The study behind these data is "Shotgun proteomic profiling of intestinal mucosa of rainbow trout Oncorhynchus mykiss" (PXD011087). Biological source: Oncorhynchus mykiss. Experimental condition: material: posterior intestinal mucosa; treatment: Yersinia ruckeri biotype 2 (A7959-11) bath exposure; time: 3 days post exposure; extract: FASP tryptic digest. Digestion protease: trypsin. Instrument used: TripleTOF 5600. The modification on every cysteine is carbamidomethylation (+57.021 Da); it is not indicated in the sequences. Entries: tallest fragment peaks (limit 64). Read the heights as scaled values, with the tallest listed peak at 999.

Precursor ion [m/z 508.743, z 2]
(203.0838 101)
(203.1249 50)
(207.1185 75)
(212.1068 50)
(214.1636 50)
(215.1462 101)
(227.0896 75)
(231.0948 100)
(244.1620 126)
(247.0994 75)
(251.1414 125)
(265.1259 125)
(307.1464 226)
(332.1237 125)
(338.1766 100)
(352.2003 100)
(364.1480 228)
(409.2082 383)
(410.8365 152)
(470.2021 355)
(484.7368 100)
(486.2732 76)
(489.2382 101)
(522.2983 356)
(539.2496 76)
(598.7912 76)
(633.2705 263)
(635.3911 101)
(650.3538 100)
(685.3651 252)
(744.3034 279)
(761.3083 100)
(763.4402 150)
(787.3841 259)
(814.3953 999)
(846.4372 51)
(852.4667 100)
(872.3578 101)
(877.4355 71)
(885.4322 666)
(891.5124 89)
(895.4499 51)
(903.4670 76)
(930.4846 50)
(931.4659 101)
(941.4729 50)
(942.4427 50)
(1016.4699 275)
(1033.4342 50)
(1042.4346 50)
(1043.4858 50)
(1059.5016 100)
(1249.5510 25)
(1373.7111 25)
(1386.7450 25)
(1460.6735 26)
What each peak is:
y(6)	814.40
y(7)	885.43
y(3)	409.21
y(4)	522.30
prec	1016.47
y(5)	685.37
int. AEY	364.15
b(3)	332.12
b(2)	203.08
int. YLFD	539.25
Best match: MAEYLFDK - very strong
Calculated mass: 1015.4685 Da
Intensity explained: 43%
Observed mass: 1015.471 Da